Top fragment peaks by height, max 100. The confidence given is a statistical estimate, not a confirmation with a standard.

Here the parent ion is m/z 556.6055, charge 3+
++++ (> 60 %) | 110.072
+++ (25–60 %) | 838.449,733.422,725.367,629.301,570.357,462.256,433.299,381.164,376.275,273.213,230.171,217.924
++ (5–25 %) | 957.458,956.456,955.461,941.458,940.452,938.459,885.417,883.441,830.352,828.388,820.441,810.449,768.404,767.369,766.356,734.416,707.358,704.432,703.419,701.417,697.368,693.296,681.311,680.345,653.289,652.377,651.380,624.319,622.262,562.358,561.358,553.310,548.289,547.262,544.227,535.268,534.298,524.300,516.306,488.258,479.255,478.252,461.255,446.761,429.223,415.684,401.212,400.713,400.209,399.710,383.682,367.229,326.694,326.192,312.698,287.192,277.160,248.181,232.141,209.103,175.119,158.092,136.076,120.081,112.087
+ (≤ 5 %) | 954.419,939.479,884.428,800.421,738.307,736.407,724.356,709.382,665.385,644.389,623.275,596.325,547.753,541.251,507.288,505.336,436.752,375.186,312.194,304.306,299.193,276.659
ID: (tmt)-GSSYTIHAEGNM(ox)R (secure)
Mods: a TMT 6/10/11-plex tag on the N-terminus and oxidation on M12
Calculated monoisotopic mass: 1666.7936 Da
Mass error: +0.6 ppm
Bond coverage: 8 of 12
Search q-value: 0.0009
Marked peaks:
110.072	imm(H)
112.087	imm(R-NH3)
136.076	imm(Y)
158.092	y1-NH3
175.119	y1
230.171	tag ion
287.192	b1
383.682	y7-CH4SO++
415.684	y7++
429.223	y4-CH4SO
461.255	b3
479.255	b7-H2O++
488.258	b7++
596.325	a4
622.262	y5
624.319	b4
629.301	y6-CH4SO
693.296	y6
697.368	a5
707.358	b5-H2O
725.367	b5
766.356	y7-CH4SO
820.441	b6-H2O
830.352	y7
838.449	b6

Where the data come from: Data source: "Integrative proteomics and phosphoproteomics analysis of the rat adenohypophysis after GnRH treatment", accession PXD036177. Source organism: Rattus norvegicus. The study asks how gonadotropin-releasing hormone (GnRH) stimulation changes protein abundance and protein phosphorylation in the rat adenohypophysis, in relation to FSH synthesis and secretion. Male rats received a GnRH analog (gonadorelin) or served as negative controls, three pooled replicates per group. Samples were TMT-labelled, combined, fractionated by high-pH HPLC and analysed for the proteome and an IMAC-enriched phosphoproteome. The sample: material: adenohypophysis; multiplexed conditions: negative control and GnRH (gonadorelin) treated. The digesting enzyme was trypsin. These are HCD spectra acquired on Q Exactive HF.